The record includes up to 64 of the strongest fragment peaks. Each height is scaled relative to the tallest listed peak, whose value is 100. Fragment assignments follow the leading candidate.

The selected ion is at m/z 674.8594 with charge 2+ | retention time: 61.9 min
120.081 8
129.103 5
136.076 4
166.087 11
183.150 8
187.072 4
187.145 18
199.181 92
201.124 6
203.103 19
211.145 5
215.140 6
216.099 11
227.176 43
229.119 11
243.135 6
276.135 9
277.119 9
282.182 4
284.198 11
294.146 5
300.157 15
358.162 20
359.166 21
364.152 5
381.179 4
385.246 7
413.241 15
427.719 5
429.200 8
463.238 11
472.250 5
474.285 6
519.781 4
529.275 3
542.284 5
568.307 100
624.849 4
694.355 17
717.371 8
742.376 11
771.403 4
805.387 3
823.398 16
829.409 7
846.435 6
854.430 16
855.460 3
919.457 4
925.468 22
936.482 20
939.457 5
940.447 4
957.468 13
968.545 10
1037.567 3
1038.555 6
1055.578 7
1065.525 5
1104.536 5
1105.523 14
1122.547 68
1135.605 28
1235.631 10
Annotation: imm F at 120.081 | y1 at 166.087 | GE internal at 187.072 | a2 at 199.181 | EL-CO internal at 215.140 | QS internal at 216.099 | b2 at 227.176 | EL internal at 243.135 | y2-H2O at 276.135 | y2-NH3 at 277.119 | b3 at 284.198 | y2 at 294.146 | LGE internal at 300.157 | y3-NH3 at 364.152 | y3 at 381.179 | a4 at 385.246 | b4 at 413.241 | GELE internal at 429.200 | b10-NH3++ at 519.781 | y6 at 694.355 | y7-H2O at 805.387 | y7 at 823.398 | y8-NH3 at 919.457 | y8 at 936.482 | b9 at 968.545 | b10-H2O at 1037.567 | b10-NH3 at 1038.555 | b10 at 1055.578 | y9 at 1065.525 | y10-H2O at 1104.536 | y10-NH3 at 1105.523 | y10 at 1122.547 | y11 at 1235.631
Call: ILGELEKGQSQF
Estimated probability: 99%
PTMs: none
Monoisotopic mass: 1347.7034 Da
Backbone bonds with an ion: 9 of 11
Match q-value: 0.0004
Protein: Out at first protein homolog (OAF, Q86UD1)
Protein's organism: Homo sapiens
Observed mass: 1347.704 Da

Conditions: Species of origin: Homo sapiens. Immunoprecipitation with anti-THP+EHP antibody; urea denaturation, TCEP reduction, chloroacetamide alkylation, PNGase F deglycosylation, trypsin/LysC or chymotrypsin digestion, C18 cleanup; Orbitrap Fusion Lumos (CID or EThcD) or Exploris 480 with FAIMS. The sample: method: Orbitrap Fusion Lumos, chymotrypsin digest, EThcD. enzyme=chymotrypsin. The experiment used HCD for fragmentation.